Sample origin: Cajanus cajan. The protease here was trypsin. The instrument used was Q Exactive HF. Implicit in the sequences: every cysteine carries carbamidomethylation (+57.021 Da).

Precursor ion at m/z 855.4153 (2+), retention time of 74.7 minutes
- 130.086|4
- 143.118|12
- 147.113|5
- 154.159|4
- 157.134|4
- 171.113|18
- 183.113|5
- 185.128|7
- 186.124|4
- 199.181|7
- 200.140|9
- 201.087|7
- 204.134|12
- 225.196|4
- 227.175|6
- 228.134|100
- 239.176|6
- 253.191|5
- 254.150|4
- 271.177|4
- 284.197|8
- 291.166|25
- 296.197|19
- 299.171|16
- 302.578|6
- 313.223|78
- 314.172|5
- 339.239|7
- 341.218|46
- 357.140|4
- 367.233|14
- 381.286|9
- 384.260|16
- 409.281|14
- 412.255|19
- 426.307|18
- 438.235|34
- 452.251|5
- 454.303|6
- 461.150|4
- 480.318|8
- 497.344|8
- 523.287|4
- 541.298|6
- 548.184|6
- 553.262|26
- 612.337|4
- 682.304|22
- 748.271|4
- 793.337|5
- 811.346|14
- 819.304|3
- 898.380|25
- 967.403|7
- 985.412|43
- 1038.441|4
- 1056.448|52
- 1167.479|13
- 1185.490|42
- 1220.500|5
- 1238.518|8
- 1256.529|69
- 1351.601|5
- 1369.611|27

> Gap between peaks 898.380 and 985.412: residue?
The difference is 87.032, which corresponds to serine (S), residue mass 87.032.

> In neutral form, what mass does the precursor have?
1708.816 Da, i.e. (m/z − 1.00728) × 2.

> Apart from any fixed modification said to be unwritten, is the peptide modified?
No reportable modification.

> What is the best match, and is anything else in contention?
LGGLLAEASSEEDFSGK, 0.99

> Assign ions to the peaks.
130.086 → y_1-NH3
143.118 → a_2
147.113 → y_1
157.134 → internal LA-CO
171.113 → b_2
185.128 → internal LA
186.124 → y_2-H2O
199.181 → internal LL-CO
200.140 → a_3
201.087 → internal AE
204.134 → y_2
227.175 → internal LL
228.134 → b_3
284.197 → internal GLL
291.166 → y_3
313.223 → a_4
314.172 → internal LAE
341.218 → b_4
426.307 → a_5
438.235 → y_4
454.303 → b_5
461.150 → internal SEED
553.262 → y_5
682.304 → y_6
793.337 → y_7-H2O
811.346 → y_7
898.380 → y_8
967.403 → y_9-H2O
985.412 → y_9
1038.441 → y_10-H2O
1056.448 → y_10
1167.479 → y_11-H2O
1185.490 → y_11
1238.518 → y_12-H2O
1256.529 → y_12
1351.601 → y_13-H2O
1369.611 → y_13